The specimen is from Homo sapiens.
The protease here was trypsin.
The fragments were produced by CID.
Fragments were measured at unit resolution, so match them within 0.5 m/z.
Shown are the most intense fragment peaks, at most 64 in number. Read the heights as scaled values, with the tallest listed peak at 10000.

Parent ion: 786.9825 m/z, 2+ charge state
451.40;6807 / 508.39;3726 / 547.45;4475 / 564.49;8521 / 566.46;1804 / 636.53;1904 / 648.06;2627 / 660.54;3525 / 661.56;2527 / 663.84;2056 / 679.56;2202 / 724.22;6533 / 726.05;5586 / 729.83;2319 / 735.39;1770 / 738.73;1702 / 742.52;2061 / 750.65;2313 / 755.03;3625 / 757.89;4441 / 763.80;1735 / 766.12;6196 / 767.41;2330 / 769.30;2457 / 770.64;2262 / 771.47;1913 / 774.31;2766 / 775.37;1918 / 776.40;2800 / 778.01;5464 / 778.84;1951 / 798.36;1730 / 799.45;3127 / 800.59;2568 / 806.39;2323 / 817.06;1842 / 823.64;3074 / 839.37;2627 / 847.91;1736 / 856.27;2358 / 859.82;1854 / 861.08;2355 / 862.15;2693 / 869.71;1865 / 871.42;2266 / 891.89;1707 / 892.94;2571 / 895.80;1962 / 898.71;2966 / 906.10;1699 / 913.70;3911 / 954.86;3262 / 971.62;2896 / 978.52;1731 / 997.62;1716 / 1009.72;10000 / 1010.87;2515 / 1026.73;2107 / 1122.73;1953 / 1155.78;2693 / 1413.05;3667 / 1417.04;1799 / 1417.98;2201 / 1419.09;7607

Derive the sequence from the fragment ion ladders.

Precursor record: m/z 786.9825 | charge 2+ | neutral mass 1571.950 Da.

Beginning at water plus a proton (19.018), read the y ions from the C-terminus:
y1 451.40: +432.38 = K(+304.21)
y2 564.49: +113.09 = L/I
y3 679.56: +115.07 = D
y4 750.65: +71.09 = A
y5 913.70: +163.05 = Y
y6 1026.73: +113.03 = L/I
y7 1155.78: +129.05 = E
Spacing between the final y ion and MH+: 417.18 = L/I with the terminal +304.21

Starting from a proton (1.007), the b series reads from the N-terminus:
b2 547.45: +546.44 = a mass that would fit E + L/I, or N + Q, after taking off the terminal +304.21
b3 660.54: +113.09 = L/I
b4 823.64: +163.10 = Y
b 1009.72: +186.08 = a mass that would fit W, or A + D, or E + G, or S + V
b 1122.73: +113.01 = L/I
What is left from the last b ion to MH+ less water: 432.22 = K(+304.21)

The sequence assigned to this spectrum is [+304.2071]-LEIYADLK[+304.2071], and its computed mass is 1571.942 Da. Caveat: nothing in these steps tells L from I.

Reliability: 0.99
Explained peaks: 451.40 -> y1; 547.45 -> b2; 564.49 -> y2; 660.54 -> b3; 679.56 -> y3; 750.65 -> y4; 778.01 -> precursor-H2O++; 823.64 -> b4; 913.70 -> y5; 1009.72 -> b6; 1010.87 -> b6 13C; 1026.73 -> y6; 1122.73 -> b7; 1155.78 -> y7